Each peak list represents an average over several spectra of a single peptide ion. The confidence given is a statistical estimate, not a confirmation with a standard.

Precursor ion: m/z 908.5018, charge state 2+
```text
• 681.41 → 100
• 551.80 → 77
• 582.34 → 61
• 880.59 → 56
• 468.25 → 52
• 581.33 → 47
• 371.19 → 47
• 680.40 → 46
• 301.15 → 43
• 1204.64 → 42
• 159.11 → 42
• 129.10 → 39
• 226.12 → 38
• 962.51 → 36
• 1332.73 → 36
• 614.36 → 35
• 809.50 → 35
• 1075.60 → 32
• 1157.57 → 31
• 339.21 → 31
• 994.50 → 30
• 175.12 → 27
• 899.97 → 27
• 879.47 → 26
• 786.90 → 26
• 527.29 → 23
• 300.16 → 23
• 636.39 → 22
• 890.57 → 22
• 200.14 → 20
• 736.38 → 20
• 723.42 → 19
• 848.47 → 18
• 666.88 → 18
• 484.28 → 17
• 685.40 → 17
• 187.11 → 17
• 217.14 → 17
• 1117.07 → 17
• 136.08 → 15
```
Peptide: VEAAIKELNYAPSALAR - 99%
PTMs: none | Chemical formula: C81H134N22O25 | Source protein: Ribose operon repressor (rbsR, P0ACQ0) | Protein's organism: Escherichia coli
Matched peaks: 175.12 (y1 +R), 614.36 (y6), 685.40 (y7 +A), 848.47 (y8 +Y), 962.51 (y9 +N), 1075.60 (y10 +L), 1204.64 (y11 +E), 1332.73 (y12 +K), 666.88 (y12 2+), 723.42 (y13 2+ +I), 300.16 (b3 +VEA), 371.19 (b4 +A), 484.28 (b5 +I), 136.08 (imm. Y)

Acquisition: The sample was prepared from Escherichia coli. The method of fragmentation was HCD.